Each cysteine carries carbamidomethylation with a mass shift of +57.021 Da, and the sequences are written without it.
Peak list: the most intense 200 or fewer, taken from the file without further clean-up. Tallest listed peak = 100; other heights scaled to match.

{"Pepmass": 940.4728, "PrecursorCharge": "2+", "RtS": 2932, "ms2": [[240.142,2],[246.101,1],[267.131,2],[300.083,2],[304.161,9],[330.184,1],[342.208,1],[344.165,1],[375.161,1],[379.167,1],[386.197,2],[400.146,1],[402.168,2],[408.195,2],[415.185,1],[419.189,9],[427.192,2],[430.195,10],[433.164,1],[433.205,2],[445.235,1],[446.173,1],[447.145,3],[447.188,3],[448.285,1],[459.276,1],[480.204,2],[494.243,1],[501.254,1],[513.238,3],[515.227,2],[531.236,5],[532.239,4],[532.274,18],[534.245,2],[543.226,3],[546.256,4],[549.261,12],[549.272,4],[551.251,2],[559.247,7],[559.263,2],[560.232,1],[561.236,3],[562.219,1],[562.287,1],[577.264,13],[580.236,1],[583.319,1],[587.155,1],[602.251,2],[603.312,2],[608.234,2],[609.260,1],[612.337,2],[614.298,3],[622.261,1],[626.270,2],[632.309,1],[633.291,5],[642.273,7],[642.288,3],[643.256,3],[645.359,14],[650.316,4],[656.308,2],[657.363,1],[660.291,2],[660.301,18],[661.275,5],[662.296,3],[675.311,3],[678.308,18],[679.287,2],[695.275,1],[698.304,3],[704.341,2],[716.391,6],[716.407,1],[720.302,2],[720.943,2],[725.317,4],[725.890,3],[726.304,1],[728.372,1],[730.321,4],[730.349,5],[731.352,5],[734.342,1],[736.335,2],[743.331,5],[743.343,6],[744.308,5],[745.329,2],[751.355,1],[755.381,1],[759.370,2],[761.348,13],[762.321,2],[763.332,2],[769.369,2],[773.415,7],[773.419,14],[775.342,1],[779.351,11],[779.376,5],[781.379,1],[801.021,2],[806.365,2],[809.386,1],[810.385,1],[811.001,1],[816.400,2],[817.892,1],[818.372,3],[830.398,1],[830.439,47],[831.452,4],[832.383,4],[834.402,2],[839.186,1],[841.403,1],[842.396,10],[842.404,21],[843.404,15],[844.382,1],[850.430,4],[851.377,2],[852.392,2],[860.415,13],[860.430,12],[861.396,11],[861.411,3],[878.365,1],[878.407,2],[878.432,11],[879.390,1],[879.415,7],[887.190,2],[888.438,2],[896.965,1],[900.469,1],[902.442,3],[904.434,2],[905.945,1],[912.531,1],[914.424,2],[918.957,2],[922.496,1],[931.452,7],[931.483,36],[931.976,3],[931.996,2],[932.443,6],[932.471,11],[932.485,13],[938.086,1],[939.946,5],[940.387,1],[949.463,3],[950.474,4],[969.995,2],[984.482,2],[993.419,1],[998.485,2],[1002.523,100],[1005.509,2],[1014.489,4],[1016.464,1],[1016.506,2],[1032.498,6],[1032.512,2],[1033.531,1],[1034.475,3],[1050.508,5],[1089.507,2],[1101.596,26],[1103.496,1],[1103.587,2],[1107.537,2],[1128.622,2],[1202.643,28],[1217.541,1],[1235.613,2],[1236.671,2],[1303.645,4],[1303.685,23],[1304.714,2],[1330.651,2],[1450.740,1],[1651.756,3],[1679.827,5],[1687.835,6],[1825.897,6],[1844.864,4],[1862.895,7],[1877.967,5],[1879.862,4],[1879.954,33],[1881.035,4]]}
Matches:
* SLNDFTTVATGGAILDER, probability 40%
* SLNDFTTVATGGALIDER, probability 40%
* SLNDFTTVATGGALLDER, probability 15%
Matched peaks for the first candidate: 304.161 y2; 402.168 y3-NH3; 419.189 y3; 430.195 b4; 532.274 y4; 549.272 a5; 559.247 b5-H2O; 560.232 b5-NH3; 577.264 b5; 645.359 y5; 650.316 a6; 660.301 b6-H2O; 661.275 b6-NH3; 678.308 b6; 716.391 y6; 725.890 y14 2+; 761.348 b7-H2O; 762.321 b7-NH3; 773.415 y7; 779.351 b7; 830.439 y8; 850.430 a8; 860.415 b8-H2O; 861.396 b8-NH3; 861.411 b8-H2O 13C; 878.432 b8; 888.438 y17-NH3 2+; 896.965 y17 2+; 931.452 b9-H2O; 931.483 y9; 932.443 b9-NH3; 949.463 b9; 1002.523 y10; 1032.498 b10-H2O; 1050.508 b10; 1089.507 b11-H2O; 1101.596 y11; 1107.537 b11; 1202.643 y12; 1303.685 y13; 1330.651 b14-H2O; 1450.740 y14; 1679.827 y16; 1687.835 b17-H2O; 1879.954 precursor

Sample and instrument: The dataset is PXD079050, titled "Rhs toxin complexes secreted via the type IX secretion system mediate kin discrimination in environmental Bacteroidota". The sample comes from Chryseobacterium nematophagum. Conditions of this sample: material: culture supernatant (secreted proteins); genotype: wild type; time: overnight culture; extract: TCA precipitation. Enzyme: trypsin. Mass spectrometer: timsTOF HT.